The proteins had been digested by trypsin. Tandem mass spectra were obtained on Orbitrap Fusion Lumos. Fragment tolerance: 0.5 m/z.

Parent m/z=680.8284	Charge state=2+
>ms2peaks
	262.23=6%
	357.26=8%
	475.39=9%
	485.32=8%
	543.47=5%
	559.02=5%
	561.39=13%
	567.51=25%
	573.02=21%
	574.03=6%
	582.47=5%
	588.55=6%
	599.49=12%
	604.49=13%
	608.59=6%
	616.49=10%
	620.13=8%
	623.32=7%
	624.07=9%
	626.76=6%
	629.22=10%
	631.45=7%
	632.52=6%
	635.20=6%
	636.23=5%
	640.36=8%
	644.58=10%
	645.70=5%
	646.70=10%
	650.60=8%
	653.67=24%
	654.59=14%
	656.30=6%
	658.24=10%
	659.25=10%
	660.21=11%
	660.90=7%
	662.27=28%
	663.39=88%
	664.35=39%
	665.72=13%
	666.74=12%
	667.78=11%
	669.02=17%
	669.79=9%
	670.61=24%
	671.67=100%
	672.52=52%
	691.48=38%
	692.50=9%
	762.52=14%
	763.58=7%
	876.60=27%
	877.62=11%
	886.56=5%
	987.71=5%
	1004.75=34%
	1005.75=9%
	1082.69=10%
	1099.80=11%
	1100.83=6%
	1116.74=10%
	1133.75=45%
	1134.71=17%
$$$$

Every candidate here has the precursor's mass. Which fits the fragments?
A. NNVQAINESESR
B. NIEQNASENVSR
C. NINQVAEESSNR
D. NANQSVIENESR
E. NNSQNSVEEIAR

B; NIEQNASENVSR. b and y ions matched in the spectrum: 4 for A, 16 for B, 4 for C, 4 for D and 2 for E.

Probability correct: 0.99
Fragment ions:
- y2+, 262.23
- b3+, 357.26
- y4+, 475.39
- b4+, 485.32
- y10++, 567.51
- b5-NH3+, 582.47
- b5+, 599.49
- y5+, 604.49
- y11++, 624.07
- b6+, 670.61
- precursor-H2O++, 671.67
- y6+, 691.48
- y6+ isotope, 692.50
- y7+, 762.52
- y7+ isotope, 763.58
- y8+, 876.60
- y8+ isotope, 877.62
- b8+, 886.56
- y9-NH3+, 987.71
- y9+, 1004.75
- y9+ isotope, 1005.75
- b10-NH3+, 1082.69
- b10+, 1099.80
- b10+ isotope, 1100.83
- y10+, 1133.75
- y10+ isotope, 1134.71